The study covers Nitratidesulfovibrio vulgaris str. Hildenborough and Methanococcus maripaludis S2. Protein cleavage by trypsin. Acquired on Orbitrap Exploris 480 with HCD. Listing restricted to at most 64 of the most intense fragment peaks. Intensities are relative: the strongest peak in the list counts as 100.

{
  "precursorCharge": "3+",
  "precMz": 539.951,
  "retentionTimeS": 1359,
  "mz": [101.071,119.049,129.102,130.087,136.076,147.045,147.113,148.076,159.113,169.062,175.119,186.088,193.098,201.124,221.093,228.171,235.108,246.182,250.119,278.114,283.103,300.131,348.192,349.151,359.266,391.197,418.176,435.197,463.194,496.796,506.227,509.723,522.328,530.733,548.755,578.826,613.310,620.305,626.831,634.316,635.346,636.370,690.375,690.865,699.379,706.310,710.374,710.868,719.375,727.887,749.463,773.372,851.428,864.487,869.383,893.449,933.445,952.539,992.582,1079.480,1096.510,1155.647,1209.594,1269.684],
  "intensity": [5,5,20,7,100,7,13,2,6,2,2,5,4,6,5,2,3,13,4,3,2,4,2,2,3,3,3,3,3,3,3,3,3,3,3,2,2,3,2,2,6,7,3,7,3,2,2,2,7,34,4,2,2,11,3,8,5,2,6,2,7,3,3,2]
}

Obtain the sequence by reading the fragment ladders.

Precursor: m/z 539.951; charge: 3+; neutral mass: 1616.831 Da.

y series | from C-terminus | start H2O + H+ (19.018):
y1 147.113: +128.095 = K
y2 246.182: +99.069 = V
y3 359.266: +113.084 = L/I
y4 522.328: +163.062 = Y
y5 636.370: +114.042 = N
y6 749.463: +113.093 = L/I
y7 864.487: +115.024 = D
y8 992.582: +128.095 = K
y9 1155.647: +163.065 = Y
y10 1269.684: +114.037 = N
From: last y ion; to: whole peptide (MH+); difference: 348.15 = a stretch that the mass alone does not identify

Series: b; read from: N-terminus; start: a proton (1.007):
b2 221.093: +220.086 = a gap (could be G + Y, in either order)
b3 349.151: +128.058 = Q
b4 463.194: +114.043 = N
b? 869.383: +406.189 = a stretch that the mass alone does not identify
b? 1096.510: +227.127 = a gap (could be A + R, or L/I + N, or Q + V, in either order)

Sequence with mass gaps: [220.086]QNYKDLNYLVK. Any L could be I.

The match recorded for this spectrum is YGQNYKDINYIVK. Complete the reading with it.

220.086 = YG (calculated 220.085)
Its calculated mass is 1616.820 Da, and the precursor gives 1616.831.

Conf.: 99%
Peak assignments:
101.071 → immonium Q
129.102 → y1-H2O
130.087 → y1-NH3
136.076 → immonium Y
147.113 → y1
186.088 → internal GQ
193.098 → a2
221.093 → b2
228.171 → y2-H2O
246.182 → y2
250.119 → internal NY-CO
278.114 → internal NY
300.131 → internal GQN
349.151 → b3
359.266 → y3
391.197 → internal INY
435.197 → b7++
463.194 → b4
496.796 → y8++
506.227 → internal DINY
522.328 → y4
548.755 → b9++
626.831 → y10-NH3++
635.346 → y10++
636.370 → y5
690.375 → y11-H2O++
690.865 → y11-NH3++
699.379 → y11++
719.375 → y12-NH3++
727.887 → y12++
749.463 → y6
864.487 → y7
869.383 → b7
992.582 → y8
1079.480 → b9-NH3
1096.510 → b9
1155.647 → y9
1269.684 → y10